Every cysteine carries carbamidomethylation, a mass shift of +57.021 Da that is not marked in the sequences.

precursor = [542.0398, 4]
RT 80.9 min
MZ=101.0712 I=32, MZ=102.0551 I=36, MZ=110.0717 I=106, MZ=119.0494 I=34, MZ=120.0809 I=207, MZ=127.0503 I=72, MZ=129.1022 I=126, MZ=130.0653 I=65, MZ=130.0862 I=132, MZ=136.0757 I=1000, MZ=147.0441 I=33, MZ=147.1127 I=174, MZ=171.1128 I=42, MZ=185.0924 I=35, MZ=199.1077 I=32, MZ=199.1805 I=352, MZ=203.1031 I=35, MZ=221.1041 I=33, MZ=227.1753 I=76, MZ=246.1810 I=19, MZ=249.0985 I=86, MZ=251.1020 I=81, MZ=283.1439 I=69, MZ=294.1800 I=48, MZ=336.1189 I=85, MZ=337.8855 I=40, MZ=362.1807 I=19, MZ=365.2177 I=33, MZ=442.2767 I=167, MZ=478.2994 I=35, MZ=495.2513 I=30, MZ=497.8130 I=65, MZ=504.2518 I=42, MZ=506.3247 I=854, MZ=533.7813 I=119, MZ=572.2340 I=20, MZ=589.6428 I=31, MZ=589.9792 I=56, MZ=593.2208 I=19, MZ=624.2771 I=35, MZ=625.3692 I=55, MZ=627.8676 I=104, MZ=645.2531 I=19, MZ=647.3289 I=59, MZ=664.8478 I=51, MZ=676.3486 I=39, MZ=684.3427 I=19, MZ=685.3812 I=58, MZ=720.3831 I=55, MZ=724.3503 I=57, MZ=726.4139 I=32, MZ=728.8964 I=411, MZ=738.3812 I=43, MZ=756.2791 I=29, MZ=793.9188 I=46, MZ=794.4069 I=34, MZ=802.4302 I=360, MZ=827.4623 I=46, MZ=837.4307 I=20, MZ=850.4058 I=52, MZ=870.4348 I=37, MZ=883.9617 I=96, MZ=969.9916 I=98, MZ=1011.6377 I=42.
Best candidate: IIGDYFSDQDPRVRTAAIK
Chance of being right: 90%
Modifications: none | Formula: C96H153N27O30 | Intensity explained: 71% | Taxon: Homo sapiens | Observed mass: 2164.130 Da | Order taken from the database: G3-D4, Q9-D10, P11-I18
Labelled peaks:
147.1127,y(1)+
1011.6377,y(9)+
506.3247,y(9)++
337.8855,y(9)+++
627.8676,y(11)++
685.3812,y(12)++
728.8964,y(13)++
802.4302,y(14)++
883.9617,y(15)++
589.6428,y(15)+++
969.9916,y(17)++
227.1753,b(2)+
129.1022,y(1)-H2O+
130.0862,y(1)-NH3+
497.8130,y(9)-NH3++
720.3831,y(13)-NH3++
793.9188,y(14)-NH3++
199.1805,a(2)+
171.1128,internal-IG
336.1189,internal-GDY
101.0712,immonium Q
120.0809,immonium F
136.0757,immonium Y
589.9792,y(15)+++ isotope

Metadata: Species: Homo sapiens. Experimental condition: method: Q Exactive, LC-MS/MS. Protease used: trypsin. MS/MS fragmentation: HCD.